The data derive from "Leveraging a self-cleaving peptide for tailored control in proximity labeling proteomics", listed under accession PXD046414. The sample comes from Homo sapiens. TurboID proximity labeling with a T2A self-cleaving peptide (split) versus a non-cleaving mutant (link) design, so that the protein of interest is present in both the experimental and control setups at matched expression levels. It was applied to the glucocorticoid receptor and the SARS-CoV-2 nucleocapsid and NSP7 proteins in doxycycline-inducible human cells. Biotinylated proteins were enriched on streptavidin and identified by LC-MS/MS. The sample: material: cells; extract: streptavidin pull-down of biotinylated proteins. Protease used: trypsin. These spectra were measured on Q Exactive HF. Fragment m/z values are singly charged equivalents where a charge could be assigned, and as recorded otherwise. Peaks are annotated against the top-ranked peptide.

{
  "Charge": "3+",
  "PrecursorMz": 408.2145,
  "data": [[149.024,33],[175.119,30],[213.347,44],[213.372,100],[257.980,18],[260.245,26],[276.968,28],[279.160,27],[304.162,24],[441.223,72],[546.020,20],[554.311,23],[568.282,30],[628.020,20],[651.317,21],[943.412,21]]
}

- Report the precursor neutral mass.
  From (m/z − 1.00728) × 3 we get 1221.622 Da.

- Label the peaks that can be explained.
  175.119 → y1
304.162 → y2
441.223 → y3
554.311 → y4
568.282 → b5
651.317 → b6-H2O

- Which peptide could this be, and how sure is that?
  {"GQRPETLHER": "high"}

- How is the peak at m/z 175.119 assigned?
  m/z 175.119 is labelled y1, which refers to the last residue (R), charge 1+.

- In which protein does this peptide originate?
  Sigma intracellular receptor 2 (TMEM97, Q5BJF2), residues 131 to 140.